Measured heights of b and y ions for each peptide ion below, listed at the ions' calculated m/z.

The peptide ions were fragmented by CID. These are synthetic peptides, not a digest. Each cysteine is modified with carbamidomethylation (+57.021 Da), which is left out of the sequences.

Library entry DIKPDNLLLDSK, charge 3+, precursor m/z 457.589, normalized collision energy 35
147.113/1.0 (y1)
227.637/2.0 (b4(2+))
229.118/10.0 (b2)
231.632/3.0 (y4(2+))
234.145/29.0 (y2)
288.174/21.0 (y5(2+))
342.172/8.0 (b6(2+))
344.716/5.0 (y6(2+))
349.172/17.0 (y3)
357.213/4.0 (b3)
398.714/57.0 (b7(2+))
462.256/41.0 (y4)
507.777/1.0 (y9(2+))
511.798/6.0 (b9(2+))
569.293/10.0 (b5)
571.824/27.0 (y10(2+))
575.340/100.0 (y5)
683.336/45.0 (b6)
688.424/3.0 (y6)
796.420/58.0 (b7)
909.504/4.0 (b8)

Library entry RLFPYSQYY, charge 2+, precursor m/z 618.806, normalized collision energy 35
182.081/5.0 (y1)
270.192/3.0 (b2)
345.145/25.0 (y2)
382.708/1.0 (b6(2+))
417.261/48.0 (b3)
446.737/4.0 (b7(2+))
473.203/3.0 (y3)
514.314/13.0 (b4)
528.269/100.0 (b8(2+))
560.235/7.0 (y4)
677.377/12.0 (b5)
764.409/7.0 (b6)
820.351/40.0 (y6)
892.468/46.0 (b7)
967.420/3.0 (y7)
1055.531/34.0 (b8)

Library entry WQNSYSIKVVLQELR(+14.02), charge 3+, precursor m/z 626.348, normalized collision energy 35
302.219/8.0 (y2)
315.145/10.0 (b2)
336.706/3.0 (y5(2+))
386.240/1.0 (y6(2+))
429.188/2.0 (b3)
431.261/5.0 (y3)
435.774/1.0 (y7(2+))
499.821/5.0 (y8(2+))
516.220/1.0 (b4)
553.785/5.0 (b9(2+))
556.364/3.0 (y9(2+))
559.320/14.0 (y4)
599.880/8.0 (y10(2+))
603.319/7.0 (b10(2+))
659.861/2.0 (b11(2+))
672.404/19.0 (y5)
679.283/1.0 (b5)
681.411/7.0 (y11(2+))
723.891/1.0 (b12(2+))
724.927/12.0 (y12(2+))
771.472/10.0 (y6)
781.949/100.0 (y13(2+))
788.412/2.0 (b13(2+))
844.954/3.0 (b14(2+))
845.978/20.0 (y14(2+))
870.541/5.0 (y7)
879.400/1.0 (b7)
1007.495/1.0 (b8)
1106.563/1.0 (b9)

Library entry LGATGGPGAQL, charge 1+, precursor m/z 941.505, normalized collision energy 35
485.272/100.0 (y5)
542.293/38.0 (y6)
599.315/35.4 (y7)
611.315/3.8 (b8)
682.352/31.6 (b9)
700.362/32.9 (y8)
771.400/19.0 (y9)
810.410/75.9 (b10)
828.421/8.9 (y10)

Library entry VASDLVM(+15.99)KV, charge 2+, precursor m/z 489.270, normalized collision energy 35
171.113/22.0 (b2)
246.181/15.0 (y2)
246.646/4.0 (y4(2+))
258.145/7.0 (b3)
373.172/6.0 (b4)
393.217/22.0 (y3)
404.218/18.0 (y7(2+))
430.731/90.0 (b8(2+))
439.736/9.0 (y8(2+))
585.324/30.0 (b6)
605.369/13.0 (y5)
720.396/13.0 (y6)
732.360/19.0 (b7)
807.428/100.0 (y7)
860.455/16.0 (b8)
878.465/13.0 (y8)

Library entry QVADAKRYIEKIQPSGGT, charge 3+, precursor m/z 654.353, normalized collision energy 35
228.134/1.7 (b2)
299.171/1.7 (b3)
385.219/1.7 (b7(2+))
414.198/3.4 (b4)
418.193/37.3 (y5)
458.740/5.1 (y9(2+))
485.235/1.7 (b5)
515.282/3.4 (y10(2+))
523.293/5.1 (b9(2+))
546.252/8.5 (y6)
587.814/5.1 (b10(2+))
596.814/8.5 (y11(2+))
613.330/5.1 (b6)
674.865/6.8 (y12(2+))
708.404/8.5 (b12(2+))
738.912/13.6 (y13(2+))
772.433/22.0 (b13(2+))
774.431/57.6 (y14(2+))
787.431/5.1 (y8)
820.960/1.7 (b14(2+))
831.944/13.6 (y15(2+))
864.476/5.1 (b15(2+))
867.463/100.0 (y16(2+))
892.986/3.4 (b16(2+))
916.473/10.2 (y9)
921.497/22.0 (b17(2+))
1029.557/1.7 (y10)

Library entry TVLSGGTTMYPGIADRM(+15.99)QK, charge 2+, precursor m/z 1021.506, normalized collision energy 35
515.282/7.7 (b6)
578.308/38.5 (y4)
663.321/15.4 (y11(2+))
693.335/15.4 (y5)
764.372/46.1 (y6)
810.906/7.7 (b16(2+))
821.390/30.8 (y15(2+))
848.418/15.4 (b9)
864.906/61.5 (y16(2+))
921.448/92.3 (y17(2+))
934.477/7.7 (y8)
970.982/15.4 (y18(2+))
1031.530/100.0 (y9)
1194.594/69.2 (y10)
1278.640/7.7 (b13)
1325.634/23.1 (y11)
1426.682/23.1 (y12)
1464.704/15.4 (b15)

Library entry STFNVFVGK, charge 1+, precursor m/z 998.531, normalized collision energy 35
303.203/8.0 (y3)
336.155/2.0 (b3)
450.271/100.0 (y4)
549.340/60.0 (y5)
663.382/23.0 (y6)
696.335/48.0 (b6)
795.404/70.0 (b7)
810.451/26.0 (y7)
852.425/17.0 (b8)
911.499/3.0 (y8)

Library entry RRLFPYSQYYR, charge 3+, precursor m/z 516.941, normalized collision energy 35
157.108/8.0 (b2(2+))
175.119/36.8 (y1)
213.650/13.8 (b3(2+))
251.126/2.3 (y3(2+))
287.185/21.8 (b4(2+))
313.210/14.9 (b2)
315.156/2.3 (y4(2+))
335.711/13.8 (b5(2+))
338.182/14.9 (y2)
358.672/5.7 (y5(2+))
417.243/26.4 (b6(2+))
426.294/8.0 (b3)
440.203/2.3 (y6(2+))
460.759/25.3 (b7(2+))
488.730/26.4 (y7(2+))
501.246/60.9 (y3)
524.788/43.7 (b8(2+))
562.264/5.7 (y8(2+))
573.362/4.6 (b4)
606.320/70.1 (b9(2+))
618.806/4.6 (y9(2+))
629.304/35.6 (y4)
670.415/4.6 (b5)
687.851/100.0 (b10(2+))
696.857/28.7 (y10(2+))
716.336/97.7 (y5)
833.478/1.1 (b6)
879.400/19.5 (y6)
976.452/21.8 (y7)
1048.569/1.1 (b8)
1123.521/6.9 (y8)
1236.605/3.4 (y9)

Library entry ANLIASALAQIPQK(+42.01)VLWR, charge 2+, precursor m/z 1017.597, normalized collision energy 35
361.198/3.0 (y2)
412.255/1.0 (b4)
474.282/11.0 (y3)
483.293/1.0 (b5)
573.351/6.0 (y4)
605.359/2.0 (y9(2+))
640.877/1.0 (y10(2+))
641.362/5.0 (b7)
697.419/1.0 (y11(2+))
732.938/2.0 (y12(2+))
743.456/7.0 (y5)
754.446/8.0 (b8)
776.454/3.0 (y13(2+))
780.959/4.0 (b15(2+))
811.972/2.0 (y14(2+))
825.483/13.0 (b9)
837.501/2.0 (b16(2+))
868.515/9.0 (y15(2+))
871.515/7.0 (y6)
925.057/6.0 (y16(2+))
930.541/3.0 (b17(2+))
953.541/29.0 (b10)
968.568/100.0 (y7)
1066.625/43.0 (b11)
1081.652/30.0 (y8)
1163.678/2.0 (b12)
1209.710/25.0 (y9)
1280.747/21.0 (y10)
1291.737/4.0 (b13)
1393.831/11.0 (y11)
1461.842/5.0 (b14)
1464.869/7.0 (y12)
1551.901/3.0 (y13)
1560.911/10.0 (b15)
1673.995/4.0 (b16)
1860.074/8.0 (b17)

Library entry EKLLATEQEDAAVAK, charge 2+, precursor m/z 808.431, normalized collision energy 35
258.145/12.0 (b2)
317.218/7.0 (y3)
352.185/2.0 (y7(2+))
371.229/18.0 (b3)
388.255/9.0 (y4)
416.214/11.0 (y8(2+))
457.253/2.0 (b8(2+))
459.293/23.0 (y5)
480.735/4.0 (y9(2+))
484.313/19.0 (b4)
521.774/5.0 (b9(2+))
531.259/3.0 (y10(2+))
555.350/21.0 (b5)
566.778/6.0 (y11(2+))
574.320/14.0 (y6)
614.806/9.0 (b11(2+))
623.320/11.0 (y12(2+))
650.325/5.0 (b12(2+))
656.398/13.0 (b6)
679.862/10.0 (y13(2+))
699.859/9.0 (b13(2+))
703.362/20.0 (y7)
735.378/22.0 (b14(2+))
743.909/28.0 (y14(2+))
785.440/15.0 (b7)
831.421/27.0 (y8)
913.499/11.0 (b8)
960.463/32.0 (y9)
1042.542/7.0 (b9)
1061.511/100.0 (y10)
1132.548/98.0 (y11)
1157.568/22.0 (b10)
1228.606/5.0 (b11)
1245.632/45.0 (y12)
1299.643/11.0 (b12)
1358.716/35.0 (y13)
1398.711/19.0 (b13)
1469.748/12.0 (b14)

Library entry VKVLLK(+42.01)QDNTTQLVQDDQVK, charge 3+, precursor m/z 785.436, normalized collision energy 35
228.171/3.0 (b2)
246.181/10.0 (y2)
302.650/2.0 (y5(2+))
327.239/3.0 (b3)
362.260/2.0 (b6(2+))
366.680/5.0 (y6(2+))
374.240/4.0 (y3)
416.214/3.0 (y7(2+))
426.289/3.0 (b7(2+))
440.323/10.0 (b4)
472.756/6.0 (y8(2+))
483.803/8.0 (b8(2+))
489.267/8.0 (y4)
536.785/5.0 (y9(2+))
540.824/4.0 (b9(2+))
553.407/12.0 (b5)
587.309/9.0 (y10(2+))
591.348/13.0 (b10(2+))
604.294/37.0 (y5)
637.833/6.0 (y11(2+))
641.872/12.0 (b11(2+))
705.901/31.0 (b12(2+))
723.513/38.0 (b6)
732.352/100.0 (y6)
752.368/11.0 (y13(2+))
762.443/84.0 (b13(2+))
811.977/41.0 (b14(2+))
816.397/16.0 (y14(2+))
831.421/97.0 (y7)
851.571/13.0 (b7)
876.007/25.0 (b15(2+))
901.450/16.0 (y15(2+))
933.520/10.0 (b16(2+))
944.505/48.0 (y8)
957.992/11.0 (y16(2+))
966.598/12.0 (b8)
991.034/11.0 (b17(2+))
1014.534/8.0 (y17(2+))
1055.063/22.0 (b18(2+))
1064.068/7.0 (y18(2+))
1072.563/31.0 (y9)
1080.641/8.0 (b9)
1104.597/60.0 (b19(2+))
1128.116/4.0 (y19(2+))
1173.611/13.0 (y10)
1181.689/11.0 (b10)
1274.659/2.0 (y11)
1282.737/14.0 (b11)
1388.702/2.0 (y12)
1410.795/3.0 (b12)
1523.879/2.0 (b13)
1622.948/1.0 (b14)